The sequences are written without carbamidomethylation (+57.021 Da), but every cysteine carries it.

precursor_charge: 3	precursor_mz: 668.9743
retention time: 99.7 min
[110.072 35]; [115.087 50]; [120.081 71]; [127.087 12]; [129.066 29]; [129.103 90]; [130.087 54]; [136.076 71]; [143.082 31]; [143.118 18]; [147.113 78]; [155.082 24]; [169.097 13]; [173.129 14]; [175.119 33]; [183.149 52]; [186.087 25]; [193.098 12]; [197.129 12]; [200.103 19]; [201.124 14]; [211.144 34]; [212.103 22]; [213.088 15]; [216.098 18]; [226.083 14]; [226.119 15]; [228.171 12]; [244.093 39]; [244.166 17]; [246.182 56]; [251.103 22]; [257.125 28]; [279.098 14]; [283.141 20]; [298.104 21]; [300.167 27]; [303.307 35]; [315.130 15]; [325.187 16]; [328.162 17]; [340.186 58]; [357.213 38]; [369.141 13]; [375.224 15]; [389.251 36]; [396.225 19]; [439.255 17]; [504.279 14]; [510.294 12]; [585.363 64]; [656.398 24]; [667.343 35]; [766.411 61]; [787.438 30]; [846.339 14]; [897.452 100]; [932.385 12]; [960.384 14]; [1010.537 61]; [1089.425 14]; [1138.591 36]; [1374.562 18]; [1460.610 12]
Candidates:
- AANEAGYFNEEMAPIEVK and a sodium ion in place of a proton (+21.982 Da), position not fixed by the fragments - 0.90
Protein's organism: Mus musculus | Measured neutral mass: 2003.901 Da
Assignments: a2 115.087, immonium F 120.081, y1-H2O 129.103, y1-NH3 130.087, immonium Y 136.076, b2 143.082, y1 147.113, y2-H2O 228.171, y2 246.182, b3 257.125, PIE internal 340.186, y3-H2O 357.213, y3 375.224, PIEV internal 439.255, y5 585.363, y6 656.398, y7 787.438, b8 846.339, a9 932.385, b9 960.384, b10 1089.425

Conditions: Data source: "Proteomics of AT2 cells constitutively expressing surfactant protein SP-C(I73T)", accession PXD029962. The sample under study is from Mus musculus. Sample conditions: strain: C57BL/6J; material: isolated lung alveolar type 2 cells; genotype: Sftpc I73T knock-in (I73T/CreERT). Digest: trypsin. MS instrument: Q Exactive HF | fragmentation: HCD.